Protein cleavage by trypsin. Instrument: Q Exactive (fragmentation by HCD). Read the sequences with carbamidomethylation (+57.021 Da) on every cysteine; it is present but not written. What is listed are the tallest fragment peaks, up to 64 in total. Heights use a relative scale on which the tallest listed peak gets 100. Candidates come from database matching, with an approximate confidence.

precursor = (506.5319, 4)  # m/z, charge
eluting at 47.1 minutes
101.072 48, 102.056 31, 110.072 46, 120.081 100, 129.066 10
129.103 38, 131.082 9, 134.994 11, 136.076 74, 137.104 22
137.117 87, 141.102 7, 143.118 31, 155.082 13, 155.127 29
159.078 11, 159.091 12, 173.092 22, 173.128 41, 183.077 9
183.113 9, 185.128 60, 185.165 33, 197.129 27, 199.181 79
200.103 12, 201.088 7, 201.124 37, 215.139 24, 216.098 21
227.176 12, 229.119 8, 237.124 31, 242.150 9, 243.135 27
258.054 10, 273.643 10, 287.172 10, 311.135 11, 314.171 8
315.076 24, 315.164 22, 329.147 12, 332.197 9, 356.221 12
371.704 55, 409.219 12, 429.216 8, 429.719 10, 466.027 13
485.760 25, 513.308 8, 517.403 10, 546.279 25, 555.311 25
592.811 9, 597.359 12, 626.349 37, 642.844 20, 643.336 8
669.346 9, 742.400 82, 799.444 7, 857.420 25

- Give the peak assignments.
  185.128 (y(1)) | 409.219 (y(3)) | 546.279 (y(4)) | 273.643 (y(4) 2+) | 742.400 (y(6)) | 371.704 (y(6) 2+) | 857.420 (y(7)) | 429.216 (y(7) 2+) | 485.760 (y(8) 2+) | 642.844 (y(12) 2+) | 227.176 (b(2)) | 356.221 (b(3)) | 555.311 (b(5)) | 314.171 (y(5)-H2O 2+) | 669.346 (y(13)-H2O 2+) | 199.181 (a(2)) | 216.098 (internal TGG) | 311.135 (internal EAQ-H2O) | 315.164 (internal TGGV) | 329.147 (internal EAQ) | 101.072 (imm. Q) | 102.056 (imm. E) | 110.072 (imm. H)

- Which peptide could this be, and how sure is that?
  #1 LLEAQIATGGVIDPVHSHR(+10.01)	99%

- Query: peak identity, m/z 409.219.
  Ion y(3) is the peak at m/z 409.219: the last 3 residues (SHR), charge 1+.

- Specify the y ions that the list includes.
  y1, y3, y4, y6, y7, y8 and y12.

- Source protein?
  Plectin (PLEC, Q15149, Homo sapiens), residues 2942 to 2960 (shared; other genes: 1).

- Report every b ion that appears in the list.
  b2, b3 and b5.